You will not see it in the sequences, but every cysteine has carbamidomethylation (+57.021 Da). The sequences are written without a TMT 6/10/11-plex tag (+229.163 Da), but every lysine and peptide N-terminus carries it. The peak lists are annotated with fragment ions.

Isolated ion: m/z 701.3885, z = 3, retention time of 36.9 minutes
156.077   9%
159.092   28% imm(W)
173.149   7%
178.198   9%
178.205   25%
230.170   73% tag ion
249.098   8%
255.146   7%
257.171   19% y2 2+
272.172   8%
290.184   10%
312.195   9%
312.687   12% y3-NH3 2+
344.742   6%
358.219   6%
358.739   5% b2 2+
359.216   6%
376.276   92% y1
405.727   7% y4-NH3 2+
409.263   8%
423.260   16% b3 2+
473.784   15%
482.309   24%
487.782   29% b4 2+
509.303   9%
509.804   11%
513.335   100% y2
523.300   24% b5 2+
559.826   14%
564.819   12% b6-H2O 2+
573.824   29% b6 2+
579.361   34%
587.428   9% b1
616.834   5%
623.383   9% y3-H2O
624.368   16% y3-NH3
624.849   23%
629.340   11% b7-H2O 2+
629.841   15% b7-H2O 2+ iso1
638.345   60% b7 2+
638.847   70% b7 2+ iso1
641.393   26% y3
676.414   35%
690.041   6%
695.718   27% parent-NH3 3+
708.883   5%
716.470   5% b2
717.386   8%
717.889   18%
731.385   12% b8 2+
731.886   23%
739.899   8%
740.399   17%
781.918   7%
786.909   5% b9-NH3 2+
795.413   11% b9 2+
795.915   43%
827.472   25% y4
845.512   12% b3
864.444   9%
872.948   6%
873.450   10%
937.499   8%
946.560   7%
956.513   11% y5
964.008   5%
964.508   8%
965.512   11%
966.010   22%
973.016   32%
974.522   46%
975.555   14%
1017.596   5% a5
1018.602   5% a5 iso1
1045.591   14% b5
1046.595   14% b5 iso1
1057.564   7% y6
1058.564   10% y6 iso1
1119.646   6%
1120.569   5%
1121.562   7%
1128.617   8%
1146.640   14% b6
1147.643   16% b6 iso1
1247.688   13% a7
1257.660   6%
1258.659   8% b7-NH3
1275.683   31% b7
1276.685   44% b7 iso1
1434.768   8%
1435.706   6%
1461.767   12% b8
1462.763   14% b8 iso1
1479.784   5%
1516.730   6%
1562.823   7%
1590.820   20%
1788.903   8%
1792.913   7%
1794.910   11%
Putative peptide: KEEEATEWQHK
Estimated confidence: firm
Modified residues: only the fixed ones | Calculated monoisotopic mass: 2101.1413 Da | Error: +1.1 ppm | Matched intensity: 58% | From protein: Radixin (Rdx, P26043) | Position in protein: 438-448 | Species: Mus musculus | Precursor neutral mass: 2101.144 Da | Residues whose order the peaks leave open: none

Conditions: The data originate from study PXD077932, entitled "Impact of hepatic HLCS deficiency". This sample is of Mus musculus origin. Sample conditions: run type: fraction series; material: liver; genotype: Hlcs floxed; time: 24 h fasted; tmt mix: eGFP-injected control and iCre-injected Hlcs liver knockout; fraction: 13. Enzymatic digestion was performed using trypsin. Mass spectrometer: Orbitrap Fusion Lumos. Fragmentation method: HCD.